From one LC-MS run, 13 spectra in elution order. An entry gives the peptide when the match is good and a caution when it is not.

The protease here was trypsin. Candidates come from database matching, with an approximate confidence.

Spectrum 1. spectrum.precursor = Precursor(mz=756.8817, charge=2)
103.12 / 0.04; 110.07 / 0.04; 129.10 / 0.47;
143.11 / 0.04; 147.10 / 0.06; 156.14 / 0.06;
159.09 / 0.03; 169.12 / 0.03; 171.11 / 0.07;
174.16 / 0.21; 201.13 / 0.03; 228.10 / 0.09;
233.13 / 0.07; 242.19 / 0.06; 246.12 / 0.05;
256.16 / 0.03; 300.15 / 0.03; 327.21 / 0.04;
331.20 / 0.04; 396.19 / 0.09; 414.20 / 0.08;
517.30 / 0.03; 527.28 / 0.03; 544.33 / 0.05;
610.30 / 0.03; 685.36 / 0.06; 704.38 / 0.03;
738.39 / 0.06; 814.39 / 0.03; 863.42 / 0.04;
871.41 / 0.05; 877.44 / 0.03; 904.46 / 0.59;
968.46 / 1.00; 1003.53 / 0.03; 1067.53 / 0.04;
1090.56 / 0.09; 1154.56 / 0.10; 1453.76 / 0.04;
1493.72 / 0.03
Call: STGISVPGPM(+15.99)GPSGPR
Estimated confidence: 30%
Peaks accounted for: 228.10 b3-H2O | 527.28 b6-H2O | 814.39 y8 | 871.41 y9 | 904.46 y10-CH4SO | 968.46 y10 | 1003.53 y11-CH4SO | 1067.53 y11 | 1090.56 y12-CH4SO | 1154.56 y12

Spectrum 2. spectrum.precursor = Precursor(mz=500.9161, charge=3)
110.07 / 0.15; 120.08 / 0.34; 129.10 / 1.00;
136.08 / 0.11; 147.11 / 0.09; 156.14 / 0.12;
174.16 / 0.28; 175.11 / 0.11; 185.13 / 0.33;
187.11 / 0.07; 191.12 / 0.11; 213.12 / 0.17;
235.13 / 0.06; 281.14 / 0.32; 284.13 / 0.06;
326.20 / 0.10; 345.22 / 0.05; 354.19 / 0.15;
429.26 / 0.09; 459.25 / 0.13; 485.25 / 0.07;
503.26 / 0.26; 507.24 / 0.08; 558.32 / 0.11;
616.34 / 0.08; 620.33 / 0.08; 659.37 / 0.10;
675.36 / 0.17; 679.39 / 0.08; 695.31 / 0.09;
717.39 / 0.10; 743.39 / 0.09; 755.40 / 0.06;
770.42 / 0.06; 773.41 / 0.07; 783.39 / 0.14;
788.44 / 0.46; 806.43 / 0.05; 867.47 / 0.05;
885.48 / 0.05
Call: HTLGNGDFTVFHR
Estimated confidence: 85%
Peaks accounted for: 110.07 imm H | 120.08 imm F | 459.25 y3 | 558.32 y4 | 659.37 y5 | 695.31 b7 | 806.43 y6

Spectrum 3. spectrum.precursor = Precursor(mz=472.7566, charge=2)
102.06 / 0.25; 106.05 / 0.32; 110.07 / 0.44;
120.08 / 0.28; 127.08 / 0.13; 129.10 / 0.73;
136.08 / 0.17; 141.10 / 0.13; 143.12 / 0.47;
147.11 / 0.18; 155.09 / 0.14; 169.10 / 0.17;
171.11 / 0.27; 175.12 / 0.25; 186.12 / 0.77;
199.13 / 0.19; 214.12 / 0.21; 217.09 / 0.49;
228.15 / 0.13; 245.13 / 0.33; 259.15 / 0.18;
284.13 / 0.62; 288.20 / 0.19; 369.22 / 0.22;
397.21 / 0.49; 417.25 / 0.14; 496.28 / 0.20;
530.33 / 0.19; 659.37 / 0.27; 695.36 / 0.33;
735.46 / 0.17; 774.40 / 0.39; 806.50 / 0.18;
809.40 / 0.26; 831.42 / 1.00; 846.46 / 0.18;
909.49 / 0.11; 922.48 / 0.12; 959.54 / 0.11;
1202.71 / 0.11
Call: LGDEIEIR
Estimated confidence: 99%
Peaks accounted for: 102.06 imm E | 143.12 a2 | 175.12 y1 | 288.20 y2 | 417.25 y3 | 530.33 y4 | 659.37 y5 | 774.40 y6 | 831.42 y7

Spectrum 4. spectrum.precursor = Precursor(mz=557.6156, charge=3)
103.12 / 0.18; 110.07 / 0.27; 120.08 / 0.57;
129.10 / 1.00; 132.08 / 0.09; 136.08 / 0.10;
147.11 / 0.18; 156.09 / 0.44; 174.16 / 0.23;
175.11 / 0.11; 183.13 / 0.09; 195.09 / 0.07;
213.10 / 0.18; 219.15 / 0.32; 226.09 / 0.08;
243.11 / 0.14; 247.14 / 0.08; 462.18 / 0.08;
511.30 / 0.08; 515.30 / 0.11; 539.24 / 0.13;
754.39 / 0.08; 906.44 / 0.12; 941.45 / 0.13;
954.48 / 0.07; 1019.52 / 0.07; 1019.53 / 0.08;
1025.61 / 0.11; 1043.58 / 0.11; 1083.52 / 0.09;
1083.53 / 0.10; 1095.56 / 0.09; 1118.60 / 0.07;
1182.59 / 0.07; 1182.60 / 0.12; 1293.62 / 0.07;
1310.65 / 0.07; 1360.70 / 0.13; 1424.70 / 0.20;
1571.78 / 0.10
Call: VFNQVEIRPEM(+15.99)VGH
Estimated confidence: 70%
Alternatives: VFNQVEIRP(+15.99)EMVGH [15%]
The fragments leave the site open.
Peaks accounted for for the leading candidate: 110.07 imm H | 120.08 imm F | 195.09 y2-H2O | 219.15 a2 | 247.14 b2 | 954.48 y8 | 1019.53 y9-CH4SO | 1083.52 y9 | 1118.60 y10-CH4SO | 1182.59 y10 | 1293.62 y11-NH3 | 1310.65 y11 | 1360.70 y12-CH4SO | 1424.70 y12 | 1571.78 y13

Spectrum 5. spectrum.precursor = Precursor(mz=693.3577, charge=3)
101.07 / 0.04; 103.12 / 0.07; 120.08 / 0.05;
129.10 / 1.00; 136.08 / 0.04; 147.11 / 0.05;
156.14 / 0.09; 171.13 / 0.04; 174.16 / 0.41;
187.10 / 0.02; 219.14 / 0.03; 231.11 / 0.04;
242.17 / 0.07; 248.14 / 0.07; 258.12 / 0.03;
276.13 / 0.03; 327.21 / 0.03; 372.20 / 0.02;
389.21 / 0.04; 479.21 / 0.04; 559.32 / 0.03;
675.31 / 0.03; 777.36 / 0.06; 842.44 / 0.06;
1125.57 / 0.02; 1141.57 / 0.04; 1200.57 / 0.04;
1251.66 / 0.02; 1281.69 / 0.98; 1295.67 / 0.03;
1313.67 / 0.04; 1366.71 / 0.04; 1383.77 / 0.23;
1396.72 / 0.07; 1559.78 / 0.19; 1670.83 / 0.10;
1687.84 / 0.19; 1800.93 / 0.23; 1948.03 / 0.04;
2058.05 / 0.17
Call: QFLQYDPSVRPGEPTVSR with an M+2 precursor
Estimated confidence: 90%
Peaks accounted for: 101.07 a1 | 120.08 imm F | 136.08 imm Y | 248.14 a2 | 258.12 b2-H2O | 276.13 b2 | 372.20 b3-NH3 | 559.32 y5 | 777.36 b6-H2O | 842.44 y8 | 1281.69 y12 | 1313.67 b11-H2O | 1396.72 y13 | 1559.78 y14 | 1670.83 y15-NH3 | 1687.84 y15 | 1800.93 y16

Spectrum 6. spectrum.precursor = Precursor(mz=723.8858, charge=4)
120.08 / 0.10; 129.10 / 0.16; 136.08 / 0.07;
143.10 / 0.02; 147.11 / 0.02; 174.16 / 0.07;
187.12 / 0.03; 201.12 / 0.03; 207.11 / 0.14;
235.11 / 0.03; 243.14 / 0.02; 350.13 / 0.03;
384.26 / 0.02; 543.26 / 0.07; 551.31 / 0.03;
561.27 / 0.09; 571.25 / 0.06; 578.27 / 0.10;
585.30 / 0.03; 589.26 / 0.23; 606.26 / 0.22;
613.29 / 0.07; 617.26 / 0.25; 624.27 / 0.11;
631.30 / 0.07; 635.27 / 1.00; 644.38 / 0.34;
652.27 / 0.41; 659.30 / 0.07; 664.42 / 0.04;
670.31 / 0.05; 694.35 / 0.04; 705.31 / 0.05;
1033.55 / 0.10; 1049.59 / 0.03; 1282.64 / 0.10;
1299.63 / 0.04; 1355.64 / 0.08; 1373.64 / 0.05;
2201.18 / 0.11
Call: SFDVNKPGAEIDDLKGGVAGGSILTGVFK with an M+1 precursor
Estimated confidence: 60%
Peaks accounted for: 120.08 imm F | 129.10 y1-H2O | 147.11 y1 | 207.11 a2 | 235.11 b2 | 350.13 b3 | 551.31 y5 | 1049.59 y11 | 2201.18 y23

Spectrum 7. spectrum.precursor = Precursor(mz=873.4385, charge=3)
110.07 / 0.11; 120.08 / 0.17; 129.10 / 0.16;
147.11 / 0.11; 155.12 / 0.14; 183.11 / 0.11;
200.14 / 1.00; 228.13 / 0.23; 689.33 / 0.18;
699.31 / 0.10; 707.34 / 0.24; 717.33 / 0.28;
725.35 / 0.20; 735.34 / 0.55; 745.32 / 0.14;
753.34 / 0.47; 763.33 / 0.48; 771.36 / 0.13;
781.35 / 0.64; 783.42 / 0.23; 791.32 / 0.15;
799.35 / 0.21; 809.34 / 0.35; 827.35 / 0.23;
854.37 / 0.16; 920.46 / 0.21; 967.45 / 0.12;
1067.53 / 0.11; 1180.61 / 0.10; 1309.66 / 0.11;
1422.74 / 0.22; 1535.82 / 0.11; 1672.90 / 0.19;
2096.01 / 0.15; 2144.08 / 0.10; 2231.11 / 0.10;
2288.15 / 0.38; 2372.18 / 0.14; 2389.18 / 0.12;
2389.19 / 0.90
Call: NITGSDENLHILELFHGPTYAFK with an M+2 precursor
Estimated confidence: 50%
Alternatives: NITGSDEN(+0.98)LHILELFHGPTYAFK with an M+1 precursor [45%]
A deamidated peptide is hard to tell from a heavier isotope of the unmodified one.
Peaks accounted for for the leading candidate: 110.07 imm H | 120.08 imm F | 183.11 y3^2 | 200.14 a2 | 228.13 b2 | 920.46 y8 | 1067.53 y9 | 1180.61 y10 | 1309.66 y11 | 1422.74 y12 | 1535.82 y13 | 1672.90 y14 | 2144.08 y18 | 2231.11 y19 | 2288.15 y20 | 2372.18 y21-NH3 | 2389.18 y21

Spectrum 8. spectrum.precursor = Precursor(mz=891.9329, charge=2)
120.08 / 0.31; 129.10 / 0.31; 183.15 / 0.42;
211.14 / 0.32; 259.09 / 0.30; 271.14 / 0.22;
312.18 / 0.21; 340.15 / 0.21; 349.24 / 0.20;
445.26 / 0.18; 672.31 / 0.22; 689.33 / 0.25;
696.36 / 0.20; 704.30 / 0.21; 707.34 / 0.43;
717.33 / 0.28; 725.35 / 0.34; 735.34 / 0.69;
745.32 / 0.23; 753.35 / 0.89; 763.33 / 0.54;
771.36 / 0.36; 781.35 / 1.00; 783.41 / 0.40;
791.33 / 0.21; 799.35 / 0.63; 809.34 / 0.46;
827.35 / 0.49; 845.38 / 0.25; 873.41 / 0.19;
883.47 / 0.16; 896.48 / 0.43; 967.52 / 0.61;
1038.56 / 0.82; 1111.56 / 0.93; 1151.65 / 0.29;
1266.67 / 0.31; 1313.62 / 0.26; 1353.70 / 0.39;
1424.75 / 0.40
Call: PLTSASDPMSGFFGLQK
Estimated confidence: 65%
Peaks accounted for: 120.08 imm F | 183.15 a2 | 211.14 b2 | 672.31 b7 | 883.47 y8 | 1111.56 y10 | 1313.62 y12

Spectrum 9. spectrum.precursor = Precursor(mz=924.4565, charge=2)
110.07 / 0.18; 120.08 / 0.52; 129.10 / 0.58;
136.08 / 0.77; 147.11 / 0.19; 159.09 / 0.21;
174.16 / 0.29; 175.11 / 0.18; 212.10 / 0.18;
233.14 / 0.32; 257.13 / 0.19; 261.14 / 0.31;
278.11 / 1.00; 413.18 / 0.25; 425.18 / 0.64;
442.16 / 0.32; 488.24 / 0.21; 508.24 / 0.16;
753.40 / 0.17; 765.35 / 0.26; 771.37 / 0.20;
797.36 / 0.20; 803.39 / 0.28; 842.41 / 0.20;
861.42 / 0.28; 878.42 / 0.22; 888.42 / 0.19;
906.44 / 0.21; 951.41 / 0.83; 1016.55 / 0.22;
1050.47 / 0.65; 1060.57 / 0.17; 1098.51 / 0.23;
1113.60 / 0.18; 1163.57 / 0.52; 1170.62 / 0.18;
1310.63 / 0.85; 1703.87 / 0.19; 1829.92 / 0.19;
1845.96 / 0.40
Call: YNFIFIVGEQEMTEK
Estimated confidence: 90%
Peaks accounted for: 120.08 imm F | 129.10 y1-H2O | 136.08 imm Y | 147.11 y1 | 278.11 b2 | 425.18 b3 | 508.24 y4 | 765.35 y6 | 951.41 y8 | 1050.47 y9 | 1163.57 y10 | 1310.63 y11

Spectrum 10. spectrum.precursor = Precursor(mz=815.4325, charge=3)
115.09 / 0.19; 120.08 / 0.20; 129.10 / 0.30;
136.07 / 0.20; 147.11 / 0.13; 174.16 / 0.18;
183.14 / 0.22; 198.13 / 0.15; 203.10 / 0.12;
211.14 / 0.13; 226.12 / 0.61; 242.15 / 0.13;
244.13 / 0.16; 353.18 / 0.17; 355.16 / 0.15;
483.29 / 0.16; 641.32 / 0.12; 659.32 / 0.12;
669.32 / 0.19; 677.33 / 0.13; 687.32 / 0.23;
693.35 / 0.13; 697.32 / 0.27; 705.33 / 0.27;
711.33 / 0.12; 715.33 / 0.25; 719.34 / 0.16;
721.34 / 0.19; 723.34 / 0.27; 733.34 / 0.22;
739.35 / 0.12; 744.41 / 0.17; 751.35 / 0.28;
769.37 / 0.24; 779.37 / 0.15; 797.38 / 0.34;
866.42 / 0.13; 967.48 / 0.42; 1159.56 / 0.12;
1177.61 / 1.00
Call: QIQLIVDTEPQPITFDLTNEK with an M+2 precursor
Estimated confidence: 90%
Peaks accounted for: 120.08 imm F | 129.10 y1-H2O | 147.11 y1 | 242.15 b2 | 353.18 b3-NH3 | 355.16 internal EPQ | 483.29 b4 | 693.35 y12-NH3^2 | 719.34 y6 | 866.42 y7 | 967.48 y8 | 1177.61 y10

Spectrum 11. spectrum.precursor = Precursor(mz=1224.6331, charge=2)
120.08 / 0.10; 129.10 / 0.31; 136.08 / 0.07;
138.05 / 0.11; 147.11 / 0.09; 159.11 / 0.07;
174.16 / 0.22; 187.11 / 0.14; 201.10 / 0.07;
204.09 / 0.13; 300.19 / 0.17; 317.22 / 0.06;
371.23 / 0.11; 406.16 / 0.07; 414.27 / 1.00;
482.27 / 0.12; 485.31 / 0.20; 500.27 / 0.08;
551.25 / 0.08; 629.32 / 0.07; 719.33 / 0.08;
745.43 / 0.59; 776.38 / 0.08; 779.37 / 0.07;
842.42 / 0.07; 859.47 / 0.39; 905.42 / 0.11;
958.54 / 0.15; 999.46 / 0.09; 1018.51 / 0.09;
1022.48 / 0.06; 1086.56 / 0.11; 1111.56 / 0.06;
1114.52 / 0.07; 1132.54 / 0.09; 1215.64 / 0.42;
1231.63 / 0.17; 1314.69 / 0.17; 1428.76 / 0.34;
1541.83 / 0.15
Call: SVLAEFEELNVEQVNPYAPGLK with an M+2 precursor
Estimated confidence: 99%
Peaks accounted for: 120.08 imm F | 129.10 y1-H2O | 136.08 imm Y | 147.11 y1 | 300.19 b3 | 317.22 y3 | 371.23 b4 | 406.16 internal EFE | 414.27 y4 | 482.27 b5-H2O | 485.31 y5 | 500.27 b5 | 629.32 b6-H2O | 745.43 y7 | 776.38 b7 | 859.47 y8 | 905.42 b8 | 958.54 y9 | 1018.51 b9 | 1132.54 b10 | 1215.64 y11 | 1231.63 b11 | 1314.69 y12 | 1428.76 y13 | 1541.83 y14

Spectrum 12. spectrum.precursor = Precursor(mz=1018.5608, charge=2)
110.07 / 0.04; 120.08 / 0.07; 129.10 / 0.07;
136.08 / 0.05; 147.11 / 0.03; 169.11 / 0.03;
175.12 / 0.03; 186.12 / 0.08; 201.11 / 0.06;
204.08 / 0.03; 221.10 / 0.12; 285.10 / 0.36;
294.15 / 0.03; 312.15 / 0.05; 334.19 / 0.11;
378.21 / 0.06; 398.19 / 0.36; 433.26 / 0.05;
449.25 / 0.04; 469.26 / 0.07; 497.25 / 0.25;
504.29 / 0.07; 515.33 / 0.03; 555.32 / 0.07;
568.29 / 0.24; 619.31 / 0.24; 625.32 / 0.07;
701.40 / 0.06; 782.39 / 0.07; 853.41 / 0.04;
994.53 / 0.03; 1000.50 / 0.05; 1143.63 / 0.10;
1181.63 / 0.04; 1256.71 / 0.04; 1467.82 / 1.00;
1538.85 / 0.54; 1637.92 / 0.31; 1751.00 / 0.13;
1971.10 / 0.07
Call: M(+15.99)HLVAPNLSELIGEVIGAR with an M+1 precursor
Estimated confidence: 99%
Peaks accounted for: 110.07 imm H | 175.12 y1 | 221.10 b2-CH4SO | 285.10 b2 | 334.19 b3-CH4SO | 398.19 b3 | 433.26 b4-CH4SO | 469.26 a4 | 497.25 b4 | 504.29 b5-CH4SO | 515.33 y5 | 568.29 b5 | 1143.63 y11 | 1256.71 y12 | 1467.82 y14 | 1538.85 y15 | 1637.92 y16 | 1751.00 y17

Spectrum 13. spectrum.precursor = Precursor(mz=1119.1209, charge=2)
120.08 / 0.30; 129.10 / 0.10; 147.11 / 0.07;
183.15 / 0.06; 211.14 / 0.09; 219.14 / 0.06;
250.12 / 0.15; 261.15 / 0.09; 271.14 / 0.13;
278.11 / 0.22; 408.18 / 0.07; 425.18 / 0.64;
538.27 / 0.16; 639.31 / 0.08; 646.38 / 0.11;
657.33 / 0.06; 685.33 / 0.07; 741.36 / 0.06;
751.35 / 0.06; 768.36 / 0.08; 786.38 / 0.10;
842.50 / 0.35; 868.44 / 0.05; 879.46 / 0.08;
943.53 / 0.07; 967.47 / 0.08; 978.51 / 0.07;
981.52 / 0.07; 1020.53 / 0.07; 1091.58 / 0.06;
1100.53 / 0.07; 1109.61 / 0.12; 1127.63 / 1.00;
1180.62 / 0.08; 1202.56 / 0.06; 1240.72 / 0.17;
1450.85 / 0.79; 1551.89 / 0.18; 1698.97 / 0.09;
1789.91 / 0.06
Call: NYFLFTPLLPSTPVGTVELK with an M+1 precursor
Estimated confidence: 99%
Peaks accounted for: 120.08 imm F | 129.10 y1-H2O | 147.11 y1 | 183.15 internal PL-CO | 211.14 internal PL | 250.12 a2 | 278.11 b2 | 425.18 b3 | 538.27 b4 | 646.38 y6 | 685.33 b5 | 786.38 b6 | 842.50 y8 | 978.51 b8-H2O | 1109.61 b9 | 1127.63 y11 | 1240.72 y12 | 1450.85 y14 | 1551.89 y15 | 1698.97 y16